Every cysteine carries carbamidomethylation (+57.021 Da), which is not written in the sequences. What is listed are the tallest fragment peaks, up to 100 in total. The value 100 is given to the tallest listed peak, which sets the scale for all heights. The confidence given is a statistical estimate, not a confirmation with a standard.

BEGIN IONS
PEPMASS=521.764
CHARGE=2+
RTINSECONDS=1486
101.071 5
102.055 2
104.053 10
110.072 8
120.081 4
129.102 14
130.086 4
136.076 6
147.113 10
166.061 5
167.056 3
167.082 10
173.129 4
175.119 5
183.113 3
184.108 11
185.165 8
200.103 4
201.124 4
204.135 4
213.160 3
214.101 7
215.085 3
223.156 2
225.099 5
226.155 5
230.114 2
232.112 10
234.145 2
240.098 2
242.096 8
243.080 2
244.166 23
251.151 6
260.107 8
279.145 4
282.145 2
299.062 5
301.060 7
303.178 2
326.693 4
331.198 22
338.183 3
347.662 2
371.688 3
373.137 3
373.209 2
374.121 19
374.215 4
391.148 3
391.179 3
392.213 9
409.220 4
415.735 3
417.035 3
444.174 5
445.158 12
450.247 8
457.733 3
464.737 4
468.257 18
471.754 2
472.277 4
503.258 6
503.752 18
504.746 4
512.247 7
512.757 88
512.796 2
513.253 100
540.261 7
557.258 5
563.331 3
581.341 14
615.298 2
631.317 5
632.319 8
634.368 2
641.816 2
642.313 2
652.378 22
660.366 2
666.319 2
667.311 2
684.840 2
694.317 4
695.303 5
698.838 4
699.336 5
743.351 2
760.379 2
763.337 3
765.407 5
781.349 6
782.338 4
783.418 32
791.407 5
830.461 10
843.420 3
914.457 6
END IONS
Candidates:
1) QMMAIHSPK (secure)
Calculated monoisotopic mass: 1041.5100 Da
Backbone bonds with an ion: 8 of 8
Order not fixed by the main ion series: none
Annotated peaks:
ion	m/z
a1	101.071
imm. M	104.053
imm. H	110.072
y1-H2O	129.102
y1-NH3	130.086
y1	147.113
internal IH-CO	223.156
internal HS	225.099
y2-H2O	226.155
a2	232.112
b2-H2O	242.096
b2-NH3	243.080
y2	244.166
internal IH	251.151
b2	260.107
y6^2	326.693
y3	331.198
internal IHS	338.183
b6-H2O^2	347.662
b3-H2O	373.137
b3-NH3	374.121
b3	391.148
b7-H2O^2	391.179
y7^2	392.213
internal AIHS	409.220
b4-H2O	444.174
b4-NH3	445.158
y4-H2O	450.247
y8^2	457.733
y4	468.257
prec-H2O^2	512.757
prec-NH3^2	513.253
b5-H2O	557.258
y5-H2O	563.331
y5	581.341
y6-H2O	634.368
y6	652.378
b6-H2O	694.317
b6-NH3	695.303
y7-H2O	765.407
b7-H2O	781.349
b7-NH3	782.338
y7	783.418
y8	914.457

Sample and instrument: Organism: Cricetulus griseus. Experimental condition: strain: CHO-K1GS (non-antibody producing); material: cell pellet; medium: CD FortiCHO with 4 mM L-glutamine; treatment: cycloheximide before harvest; dose: 100 µg/ml for 5 min; time: 96 h (exponential phase). Proteins were cut into peptides with trypsin. Recorded with HCD fragmentation (instrument: Orbitrap Eclipse).